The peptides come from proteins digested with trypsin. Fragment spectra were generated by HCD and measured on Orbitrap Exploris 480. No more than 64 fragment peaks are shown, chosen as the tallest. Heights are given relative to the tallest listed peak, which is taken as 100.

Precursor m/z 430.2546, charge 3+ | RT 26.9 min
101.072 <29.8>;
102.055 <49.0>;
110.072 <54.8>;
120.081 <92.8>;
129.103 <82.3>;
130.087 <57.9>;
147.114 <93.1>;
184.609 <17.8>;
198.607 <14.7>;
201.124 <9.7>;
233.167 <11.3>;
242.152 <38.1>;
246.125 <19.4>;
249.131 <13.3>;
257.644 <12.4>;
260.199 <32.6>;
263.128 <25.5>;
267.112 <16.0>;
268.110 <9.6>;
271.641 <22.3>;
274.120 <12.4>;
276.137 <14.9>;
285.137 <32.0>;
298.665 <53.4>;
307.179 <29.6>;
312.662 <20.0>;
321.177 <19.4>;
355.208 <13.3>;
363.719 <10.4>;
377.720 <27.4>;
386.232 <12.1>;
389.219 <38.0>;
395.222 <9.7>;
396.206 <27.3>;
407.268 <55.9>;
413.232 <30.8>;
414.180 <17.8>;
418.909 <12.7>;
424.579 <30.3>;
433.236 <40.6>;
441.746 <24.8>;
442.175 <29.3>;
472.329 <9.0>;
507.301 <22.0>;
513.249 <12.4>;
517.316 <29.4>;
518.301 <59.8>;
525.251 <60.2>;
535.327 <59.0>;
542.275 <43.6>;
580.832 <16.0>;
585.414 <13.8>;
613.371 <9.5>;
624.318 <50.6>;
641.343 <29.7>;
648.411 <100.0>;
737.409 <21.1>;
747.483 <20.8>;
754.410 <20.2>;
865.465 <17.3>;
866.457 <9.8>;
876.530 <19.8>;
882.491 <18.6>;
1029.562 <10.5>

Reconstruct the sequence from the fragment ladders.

From precursor m/z 430.2546 and charge 3+, the neutral mass comes to 1287.742 Da.

y series, read from the C-terminus, beginning at water plus a proton (19.018):
y1 147.114: +128.096 = K
y2 260.199: +113.085 = L/I
y3 407.268: +147.069 = F
y4 535.327: +128.059 = Q
y5 648.411: +113.084 = L/I
y6 747.483: +99.072 = V
y7 876.530: +129.047 = E
How far from the last y ion to MH+? 412.22 = a gap of unknown composition

Reading the b ions from the N-terminus, with a proton (1.007) as the start:
b 413.232: +412.225 = a gap of unknown composition
b 542.275: +129.043 = E
b 641.343: +99.068 = V
b 882.491: +241.148 = a mass that would fit L/I + Q
b 1029.562: +147.071 = F
Gap from the last b ion to MH+ - H2O: 241.18 = a mass that would fit K + L/I

The steps fix [412.225]EVLQFLK, where a mass stands for residues that they leave open. L = Leu or Ile.

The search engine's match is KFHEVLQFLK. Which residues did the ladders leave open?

412.225 = KFH (calculated 412.222)
Whole peptide: calculated 1287.734 Da, measured 1287.742.

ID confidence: almost certain, 99%
Identified fragments:
648.411 y5
147.114 y1
120.081 imm F
129.103 y1-H2O
525.251 b4-NH3
518.301 y4-NH3
535.327 y4
130.087 y1-NH3
407.268 y3
110.072 imm H
624.318 b5-NH3
102.055 imm E
542.275 b4
433.236 b7-NH3++
242.152 int(LQ)
389.219 int(LQF)
260.199 y2
285.137 int(FH)
413.232 b3
424.579 prec-NH3+++
101.072 imm Q
641.343 b5
517.316 y4-H2O
377.720 b6++
396.206 b3-NH3
263.128 b4-NH3++
441.746 b7++
271.641 b4++
507.301 y8++
737.409 b6-NH3
747.483 y6
312.662 b5-NH3++
876.530 y7
321.177 b5++
882.491 b7
414.180 int(FHE)
865.465 b7-NH3
580.832 y9++
267.112 int(HE)
276.137 int(QF)
198.607 b3-NH3++
513.249 int(FHEV)
1029.562 b8
395.222 b3-H2O